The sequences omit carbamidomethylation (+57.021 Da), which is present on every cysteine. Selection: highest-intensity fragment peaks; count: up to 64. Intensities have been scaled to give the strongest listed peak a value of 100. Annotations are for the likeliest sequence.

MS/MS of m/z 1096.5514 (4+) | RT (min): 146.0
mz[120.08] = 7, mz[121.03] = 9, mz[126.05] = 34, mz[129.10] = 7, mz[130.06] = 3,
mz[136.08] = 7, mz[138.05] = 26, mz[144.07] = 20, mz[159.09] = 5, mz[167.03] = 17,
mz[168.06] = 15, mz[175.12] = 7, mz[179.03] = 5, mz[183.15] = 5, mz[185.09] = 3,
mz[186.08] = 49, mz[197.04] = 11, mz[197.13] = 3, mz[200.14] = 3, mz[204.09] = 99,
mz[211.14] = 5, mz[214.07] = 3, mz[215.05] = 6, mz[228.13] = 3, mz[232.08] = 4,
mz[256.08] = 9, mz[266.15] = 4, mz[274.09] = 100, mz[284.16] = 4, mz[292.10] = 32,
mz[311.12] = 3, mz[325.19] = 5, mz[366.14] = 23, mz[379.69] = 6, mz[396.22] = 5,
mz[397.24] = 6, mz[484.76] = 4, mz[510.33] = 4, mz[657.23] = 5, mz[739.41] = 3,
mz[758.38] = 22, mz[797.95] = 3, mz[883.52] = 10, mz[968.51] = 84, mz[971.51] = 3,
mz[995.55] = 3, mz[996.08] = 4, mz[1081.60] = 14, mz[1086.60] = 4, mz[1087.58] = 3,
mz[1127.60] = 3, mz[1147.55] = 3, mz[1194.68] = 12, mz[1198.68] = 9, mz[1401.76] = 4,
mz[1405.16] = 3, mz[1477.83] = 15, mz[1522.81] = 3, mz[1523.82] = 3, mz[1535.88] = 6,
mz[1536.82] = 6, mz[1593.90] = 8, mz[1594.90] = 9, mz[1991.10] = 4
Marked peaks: -
Candidates: unidentified
Observed mass: 4382.176 Da

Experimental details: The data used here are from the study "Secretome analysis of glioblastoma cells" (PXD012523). Species sampled: Homo sapiens. The study asks which proteins glioblastoma cells secrete under hypoxia in a PERK-dependent way. Conditioned serum-free media from LN308 cells were collected after 72 h under hypoxia or normoxia, with or without the PERK inhibitor GSK2606414, and analysed by label-free shotgun proteomics. Recorded for this sample: strain: LN308 glioblastoma cell line; material: conditioned medium (secretome); medium: serum-free DMEM; extract: ethanol-precipitated proteins, tryptic digest. Digestion: trypsin. These are HCD spectra acquired on Q Exactive.